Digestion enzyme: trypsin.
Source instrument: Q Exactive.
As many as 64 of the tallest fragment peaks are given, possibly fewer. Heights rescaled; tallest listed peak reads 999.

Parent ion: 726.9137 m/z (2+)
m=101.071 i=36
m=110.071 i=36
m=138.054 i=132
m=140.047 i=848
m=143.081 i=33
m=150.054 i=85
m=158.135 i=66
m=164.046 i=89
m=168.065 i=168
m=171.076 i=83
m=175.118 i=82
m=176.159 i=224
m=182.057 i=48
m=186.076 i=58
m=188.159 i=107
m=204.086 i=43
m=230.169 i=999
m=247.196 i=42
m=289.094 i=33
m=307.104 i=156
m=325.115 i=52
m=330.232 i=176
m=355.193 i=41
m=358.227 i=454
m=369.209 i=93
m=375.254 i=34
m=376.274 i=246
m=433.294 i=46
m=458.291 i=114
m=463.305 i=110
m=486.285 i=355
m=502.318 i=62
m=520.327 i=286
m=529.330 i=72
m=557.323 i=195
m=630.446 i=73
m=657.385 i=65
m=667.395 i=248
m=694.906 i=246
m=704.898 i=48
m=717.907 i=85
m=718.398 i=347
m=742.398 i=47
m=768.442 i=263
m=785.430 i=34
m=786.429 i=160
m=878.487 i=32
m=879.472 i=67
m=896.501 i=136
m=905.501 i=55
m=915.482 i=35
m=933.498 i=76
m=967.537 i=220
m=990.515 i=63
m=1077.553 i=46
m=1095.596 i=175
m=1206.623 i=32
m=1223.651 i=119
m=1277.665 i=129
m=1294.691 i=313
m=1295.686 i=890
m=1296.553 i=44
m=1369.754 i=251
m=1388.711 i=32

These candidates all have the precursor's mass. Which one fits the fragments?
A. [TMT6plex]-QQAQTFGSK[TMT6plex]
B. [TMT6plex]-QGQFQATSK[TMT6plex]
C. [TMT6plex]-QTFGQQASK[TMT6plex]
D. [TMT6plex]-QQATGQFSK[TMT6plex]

A, [TMT6plex]-QQAQTFGSK[TMT6plex]. Matched b and y fragment ions: 15 for A, 6 for B, 6 for C and 10 for D.

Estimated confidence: 99%
Peaks accounted for:
Q immonium: 101.071
tag ion: 230.169
a1: 330.232
b1: 358.227
y1: 376.274
a2: 458.291
y2: 463.305
b2: 486.285
y3-18: 502.318
y3: 520.327
a3: 529.330
b3: 557.323
y4: 667.395
precursor-18(2+): 717.907
precursor-17(2+): 718.398
y5: 768.442
b5: 786.429
y6-18: 878.487
y6-17: 879.472
y6: 896.501
a6: 905.501
b6-18: 915.482
b6: 933.498
y7: 967.537
b7: 990.515
b8: 1077.553
y8: 1095.596